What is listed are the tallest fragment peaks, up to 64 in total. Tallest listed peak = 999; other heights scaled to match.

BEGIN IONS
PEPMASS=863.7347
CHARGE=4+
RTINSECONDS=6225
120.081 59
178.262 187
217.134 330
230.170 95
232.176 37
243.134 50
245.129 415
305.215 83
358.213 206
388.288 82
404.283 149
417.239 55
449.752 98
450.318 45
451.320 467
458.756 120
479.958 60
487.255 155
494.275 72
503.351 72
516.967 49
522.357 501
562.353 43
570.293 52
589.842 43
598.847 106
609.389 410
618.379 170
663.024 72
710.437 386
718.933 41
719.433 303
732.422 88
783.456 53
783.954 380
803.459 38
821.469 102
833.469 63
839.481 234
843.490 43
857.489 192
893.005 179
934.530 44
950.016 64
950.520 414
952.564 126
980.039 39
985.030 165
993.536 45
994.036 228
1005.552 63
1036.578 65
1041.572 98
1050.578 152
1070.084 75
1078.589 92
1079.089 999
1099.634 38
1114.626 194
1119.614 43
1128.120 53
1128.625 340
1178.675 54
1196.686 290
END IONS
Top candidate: [+304.2071]-VVDNTTAK[+304.2071]EFADSLGVPFLETSAK[+304.2071] 99%
Elemental formula: C137[13C]21H254N30[15N]6O48 | Theoretical neutral mass: 3450.9068 Da | Explained intensity: 82% | From protein: Ras-related protein Rab-1B (Rab1b, Q9D1G1) | Species: Mus musculus | Order taken from the database: T6-A7
Fragment matches:
120.081	immonium F
217.134	internal-PF-28
243.134	internal-LE
245.129	internal-PF
305.215	cleaved tag
358.213	internal-PFL
404.283	b1
451.320	y1
487.255	internal-PFLE
503.351	b2
522.357	y2
562.353	internal-K[+304.2071]E
589.842	y8-18^2+
598.847	y8^2+
609.389	y3
618.379	b3
710.437	y4
719.433	b8^2+
732.422	b4
783.954	b9^2+
821.469	y5-18
833.469	b5
839.481	y5
857.489	b10^2+
893.005	b11^2+
950.520	b12^2+
952.564	y6
985.030	b13-18^2+
994.036	b13^2+
1005.552	b7
1041.572	b14-18^2+
1050.578	b14^2+
1070.084	b15-18^2+
1079.089	b15^2+
1099.634	y7
1119.614	b16-18^2+
1128.625	b16^2+
1178.675	y8-18
1196.686	y8

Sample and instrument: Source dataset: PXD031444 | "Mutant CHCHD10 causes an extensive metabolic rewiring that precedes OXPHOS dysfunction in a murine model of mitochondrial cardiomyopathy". Species: Mus musculus. Sample conditions: material: heart. Cleavage enzyme: trypsin. Tandem mass spectra were obtained on Orbitrap Fusion Lumos by means of HCD fragmentation.